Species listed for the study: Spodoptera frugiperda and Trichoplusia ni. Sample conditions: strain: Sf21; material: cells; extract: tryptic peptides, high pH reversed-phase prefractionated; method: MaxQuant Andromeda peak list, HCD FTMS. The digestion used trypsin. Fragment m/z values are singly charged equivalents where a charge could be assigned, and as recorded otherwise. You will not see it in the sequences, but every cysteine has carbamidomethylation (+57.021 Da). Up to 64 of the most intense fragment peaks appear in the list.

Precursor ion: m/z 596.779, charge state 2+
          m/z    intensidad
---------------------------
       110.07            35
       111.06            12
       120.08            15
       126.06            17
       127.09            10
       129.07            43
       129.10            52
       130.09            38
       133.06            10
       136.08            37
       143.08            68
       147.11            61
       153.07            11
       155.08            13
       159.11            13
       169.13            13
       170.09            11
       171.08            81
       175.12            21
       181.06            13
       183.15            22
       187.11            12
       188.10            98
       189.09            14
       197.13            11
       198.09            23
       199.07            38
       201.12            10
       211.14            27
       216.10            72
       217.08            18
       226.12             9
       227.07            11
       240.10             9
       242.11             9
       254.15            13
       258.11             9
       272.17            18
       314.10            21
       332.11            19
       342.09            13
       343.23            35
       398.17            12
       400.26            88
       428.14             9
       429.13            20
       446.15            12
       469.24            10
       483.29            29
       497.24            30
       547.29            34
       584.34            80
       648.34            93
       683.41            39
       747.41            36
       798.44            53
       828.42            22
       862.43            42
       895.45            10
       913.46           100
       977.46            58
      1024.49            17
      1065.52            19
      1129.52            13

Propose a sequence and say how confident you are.
NTDDVTM(ox)GPVK
Confidence: very strong

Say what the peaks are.
913.46: y9-CH4SO, 188.10: a2, 648.34: y6, 400.26: y4, 584.34: y6-CH4SO, 216.10: b2, 147.11: y1, 977.46: y9, 798.44: y8-CH4SO, 129.10: y1-H2O, 862.43: y8, 683.41: y7-CH4SO, 199.07: b2-NH3, 130.09: y1-NH3, 747.41: y7, 343.23: y3, 547.29: y5, 483.29: y5-CH4SO, 198.09: b2-H2O, 314.10: b3-NH3, 429.13: b4-NH3, 332.11: TDD internal, 217.08: TD internal, 189.09: TD-CO internal, 155.08: GP internal, 169.13: PV-CO internal, 446.15: b4, 197.13: PV internal, 127.09: GP-CO internal, 201.12: VT internal, 428.14: b4-H2O

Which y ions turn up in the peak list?
y1, y3, y4, y5, y6, y7, y8 and y9.

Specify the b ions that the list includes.
b2 and b4.

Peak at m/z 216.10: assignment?
The peak at m/z 216.10 is b2: the first 2 residues (NT), charge 1+.

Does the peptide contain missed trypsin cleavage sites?
No missed sites.